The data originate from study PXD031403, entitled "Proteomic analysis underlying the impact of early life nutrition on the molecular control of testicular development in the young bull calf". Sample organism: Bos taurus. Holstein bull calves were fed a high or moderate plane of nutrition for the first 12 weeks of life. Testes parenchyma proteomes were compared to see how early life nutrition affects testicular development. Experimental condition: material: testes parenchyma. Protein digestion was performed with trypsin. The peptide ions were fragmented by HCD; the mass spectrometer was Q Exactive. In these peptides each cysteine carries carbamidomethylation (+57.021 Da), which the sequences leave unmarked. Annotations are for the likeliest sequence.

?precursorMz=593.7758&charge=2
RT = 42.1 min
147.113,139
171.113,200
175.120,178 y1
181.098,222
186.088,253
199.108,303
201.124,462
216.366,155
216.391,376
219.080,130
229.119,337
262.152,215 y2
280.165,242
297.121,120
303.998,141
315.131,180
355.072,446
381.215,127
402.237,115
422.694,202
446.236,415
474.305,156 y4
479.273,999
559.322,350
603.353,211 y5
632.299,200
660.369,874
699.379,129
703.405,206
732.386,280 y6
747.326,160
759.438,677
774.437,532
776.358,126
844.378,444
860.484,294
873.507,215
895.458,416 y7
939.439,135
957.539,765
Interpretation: GSM(ox)YEELVSR [fairly high]
PTMs: oxidation on M3 | Calculated monoisotopic mass: 1185.5336 Da | Precursor error: +2.9 ppm | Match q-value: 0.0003 | From protein: Nesprin-2 (SYNE2, F1MF78) | Protein positions: 781-790 | Organism: Bos taurus
Probably co-isolated: VEPTVTISPSR, 2+, precursor 593.33. Ions: b2 229.12; y4 446.24; y5 559.32; y6 660.37; y7 759.44; y8 860.48; y9 957.54